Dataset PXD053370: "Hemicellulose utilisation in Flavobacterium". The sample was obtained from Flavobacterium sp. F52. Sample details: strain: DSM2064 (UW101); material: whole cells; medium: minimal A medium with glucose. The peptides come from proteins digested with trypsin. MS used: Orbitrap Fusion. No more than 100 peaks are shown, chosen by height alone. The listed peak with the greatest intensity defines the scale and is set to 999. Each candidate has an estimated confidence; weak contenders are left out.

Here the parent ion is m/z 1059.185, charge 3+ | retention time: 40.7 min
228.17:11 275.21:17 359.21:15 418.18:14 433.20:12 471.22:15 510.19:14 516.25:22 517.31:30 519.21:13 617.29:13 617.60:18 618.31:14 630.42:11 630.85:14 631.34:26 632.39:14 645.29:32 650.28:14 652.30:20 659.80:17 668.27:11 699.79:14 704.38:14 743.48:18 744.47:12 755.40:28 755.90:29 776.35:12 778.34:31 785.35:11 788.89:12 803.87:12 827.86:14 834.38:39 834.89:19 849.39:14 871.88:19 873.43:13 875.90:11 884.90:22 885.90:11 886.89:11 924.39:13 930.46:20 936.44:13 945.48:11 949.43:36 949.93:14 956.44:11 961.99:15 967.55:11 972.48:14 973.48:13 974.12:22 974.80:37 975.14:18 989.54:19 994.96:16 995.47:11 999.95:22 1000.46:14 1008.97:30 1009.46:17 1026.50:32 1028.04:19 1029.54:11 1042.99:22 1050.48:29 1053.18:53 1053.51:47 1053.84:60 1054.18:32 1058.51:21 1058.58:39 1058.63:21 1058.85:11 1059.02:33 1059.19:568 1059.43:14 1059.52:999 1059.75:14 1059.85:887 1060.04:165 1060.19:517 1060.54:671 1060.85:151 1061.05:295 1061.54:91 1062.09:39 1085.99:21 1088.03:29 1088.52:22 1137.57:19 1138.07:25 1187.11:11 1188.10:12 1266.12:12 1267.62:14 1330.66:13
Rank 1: VGVMEEGTVVHDGDEITFTTAEDIIGNAKK - 0.99
Molecular formula: C136H219N35O50S; Calculated mass: 3174.5391 Da; Explained intensity: 61%; Precursor neutral mass: 3174.533 Da
Fragment assignments: [(1059.52, "precursor^3 M+1"), (1059.85, "precursor^3 M+2"), (1059.19, "precursor^3"), (1060.19, "precursor^3 M+3"), (1053.84, "precursor-18^3 M+2"), (1053.18, "precursor-18^3"), (1053.51, "precursor-18^3 M+1"), (834.38, "b16^2"), (949.43, "b18-18^2"), (1054.18, "precursor-18^3 M+3"), (645.29, "b6"), (1008.97, "b19^2"), (517.31, "y5"), (1050.48, "b20-18^2"), (1088.03, "y20^2"), (1138.07, "y21^2 M+1"), (999.95, "b19-18^2"), (516.25, "b5"), (884.90, "b17^2"), (1088.52, "y20^2 M+1"), (1085.99, "b21-18^2"), (1137.57, "y21^2"), (743.48, "y7"), (275.21, "y2"), (1009.46, "b19^2 M+1"), (961.99, "y18^2"), (1000.46, "b19-18^2 M+1"), (630.85, "y12^2"), (704.38, "y13^2"), (949.93, "b18-18^2 M+1"), (617.29, "a6"), (1330.66, "y25^2"), (1266.12, "y24^2"), (228.17, "a3"), (785.35, "b8-18"), (1187.11, "y22^2"), (875.90, "b17-18^2")]